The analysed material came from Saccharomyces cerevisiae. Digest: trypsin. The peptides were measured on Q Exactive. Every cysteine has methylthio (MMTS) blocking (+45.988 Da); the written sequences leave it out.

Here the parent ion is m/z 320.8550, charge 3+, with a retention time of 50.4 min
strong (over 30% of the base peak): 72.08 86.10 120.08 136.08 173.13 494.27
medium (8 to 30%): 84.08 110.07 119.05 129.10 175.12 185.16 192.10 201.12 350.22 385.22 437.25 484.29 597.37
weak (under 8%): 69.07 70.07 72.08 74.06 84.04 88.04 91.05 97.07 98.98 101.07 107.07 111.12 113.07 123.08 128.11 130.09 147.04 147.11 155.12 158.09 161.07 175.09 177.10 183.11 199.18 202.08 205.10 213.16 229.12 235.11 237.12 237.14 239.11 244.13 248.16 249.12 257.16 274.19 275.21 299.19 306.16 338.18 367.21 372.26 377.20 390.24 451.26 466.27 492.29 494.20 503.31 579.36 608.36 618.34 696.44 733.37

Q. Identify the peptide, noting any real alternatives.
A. YTVLVHTK - near certain

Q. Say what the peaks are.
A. [(72.08, "V immonium"), (74.06, "y1^2+"), (84.08, "K-NH3 immonium"), (86.10, "L/I immonium"), (110.07, "H immonium"), (129.10, "y1-H2O"), (130.09, "y1-NH3"), (136.08, "Y immonium"), (147.11, "y1"), (173.13, "internal TV-CO"), (183.11, "internal TV-H2O"), (185.16, "internal VL-CO"), (201.12, "internal TV"), (213.16, "internal VL"), (237.12, "a2"), (237.14, "internal VH"), (239.11, "internal HT"), (248.16, "y2"), (299.19, "y5^2+"), (338.18, "internal VHT"), (350.22, "internal LVH"), (367.21, "y3-H2O"), (385.22, "y3"), (390.24, "y7-H2O^2+"), (451.26, "internal LVHT"), (466.27, "y4-H2O"), (484.29, "y4"), (579.36, "y5-H2O"), (597.37, "y5"), (696.44, "y6")]

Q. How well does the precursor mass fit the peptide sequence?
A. Error in ppm: -0.9 (calculated m/z 320.8553).

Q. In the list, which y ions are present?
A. y1, y2, y3, y4, y5 and y6.